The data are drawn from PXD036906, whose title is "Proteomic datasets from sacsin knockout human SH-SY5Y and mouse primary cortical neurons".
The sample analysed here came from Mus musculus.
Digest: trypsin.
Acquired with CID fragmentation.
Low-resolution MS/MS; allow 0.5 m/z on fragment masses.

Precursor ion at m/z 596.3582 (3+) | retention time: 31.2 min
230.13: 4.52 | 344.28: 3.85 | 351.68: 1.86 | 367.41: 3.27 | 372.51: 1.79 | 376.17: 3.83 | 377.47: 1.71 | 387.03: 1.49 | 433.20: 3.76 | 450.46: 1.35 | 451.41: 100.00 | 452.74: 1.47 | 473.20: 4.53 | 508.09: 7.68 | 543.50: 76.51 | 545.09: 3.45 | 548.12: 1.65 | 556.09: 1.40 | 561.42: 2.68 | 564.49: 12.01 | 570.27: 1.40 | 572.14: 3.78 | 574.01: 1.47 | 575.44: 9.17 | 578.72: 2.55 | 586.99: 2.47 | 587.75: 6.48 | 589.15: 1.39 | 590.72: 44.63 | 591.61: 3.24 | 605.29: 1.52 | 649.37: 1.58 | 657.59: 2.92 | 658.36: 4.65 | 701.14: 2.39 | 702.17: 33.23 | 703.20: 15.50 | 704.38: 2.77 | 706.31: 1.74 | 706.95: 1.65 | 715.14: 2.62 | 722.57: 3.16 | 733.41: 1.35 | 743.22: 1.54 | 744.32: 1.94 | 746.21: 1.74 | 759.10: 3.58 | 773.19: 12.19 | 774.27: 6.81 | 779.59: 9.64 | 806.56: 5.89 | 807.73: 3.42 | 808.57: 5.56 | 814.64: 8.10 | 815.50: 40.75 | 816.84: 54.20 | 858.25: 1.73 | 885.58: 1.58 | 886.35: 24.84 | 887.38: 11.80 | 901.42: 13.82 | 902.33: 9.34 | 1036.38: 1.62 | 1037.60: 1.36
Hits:
1. [+229.1629]-NENDAIPAK[+229.1629]K[+229.1629] (near certain)
Modifications: a TMT 6/10/11-plex tag on the N-terminus, a TMT 6/10/11-plex tag on K9 and a TMT 6/10/11-plex tag on K10
Chemical formula: C70[13C]12H138N17[15N]3O23
Monoisotopic mass: 1786.0557 Da
Intensity explained: 54%
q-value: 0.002
Protein: Afadin (Afdn, Q9QZQ1)
Residues: 130-139
Taxon: Mus musculus
Observed mass: 1786.053 Da
Order not shown by the fragments: N3-D4, P7-A8
Fragment ions: {"b1": 344.28, "y2^2+": 367.41, "y1": 376.17, "y4^2+": 451.41, "b2": 473.20, "y5^2+": 508.09, "y6^2+": 543.50, "b4": 702.17, "b4 13C": 703.20, "y9^2+": 722.57, "b5": 773.19, "b5 13C": 774.27, "b6": 886.35, "b6 13C": 887.38, "y4": 901.42, "y4 13C": 902.33}